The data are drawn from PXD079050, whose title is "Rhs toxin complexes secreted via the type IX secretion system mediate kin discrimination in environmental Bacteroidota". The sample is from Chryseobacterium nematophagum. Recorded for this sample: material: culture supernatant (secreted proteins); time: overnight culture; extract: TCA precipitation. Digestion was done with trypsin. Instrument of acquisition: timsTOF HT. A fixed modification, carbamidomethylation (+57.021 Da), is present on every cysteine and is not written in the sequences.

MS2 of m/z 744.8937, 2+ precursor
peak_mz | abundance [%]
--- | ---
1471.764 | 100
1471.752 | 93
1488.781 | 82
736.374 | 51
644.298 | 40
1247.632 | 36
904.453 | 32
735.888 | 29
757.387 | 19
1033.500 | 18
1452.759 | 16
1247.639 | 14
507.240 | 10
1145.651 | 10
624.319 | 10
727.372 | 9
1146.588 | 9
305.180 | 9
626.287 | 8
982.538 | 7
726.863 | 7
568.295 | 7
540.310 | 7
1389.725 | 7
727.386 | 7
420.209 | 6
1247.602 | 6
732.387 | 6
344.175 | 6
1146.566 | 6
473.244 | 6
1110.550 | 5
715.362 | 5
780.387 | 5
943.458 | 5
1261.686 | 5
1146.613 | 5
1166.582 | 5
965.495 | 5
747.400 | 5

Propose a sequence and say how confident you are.
QLTLEFIHSDGTK
Match confidence: confident, 99%

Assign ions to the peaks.
ion	m/z
y3	305.180
y4	420.209
y5	507.240
b5-NH3	568.295
y11^2	624.319
y6-H2O	626.287
y6	644.298
b6-NH3	715.362
b6	732.387
p-H2O^2	735.888
p-NH3^2	736.374
y7	757.387
y8	904.453
b8-NH3	965.495
b8	982.538
y9	1033.500
y10	1146.588
b10-H2O	1166.582
y11	1247.632
p	1488.781

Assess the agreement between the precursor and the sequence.
A theoretical m/z of 744.8883 puts the error at +7.3 ppm.

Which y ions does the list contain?
y3, y4, y5, y6, y7, y8, y9, y10 and y11.

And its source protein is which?
Aconitate hydratase A (D1632_00970, A0A3M7LEP3), residues 712 to 724 (not unique: other genes encoding it, 1).

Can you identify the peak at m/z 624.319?
mz=624.319; ion=y11^2; description=the last 11 residues (TLEFIHSDGTK), charge 2+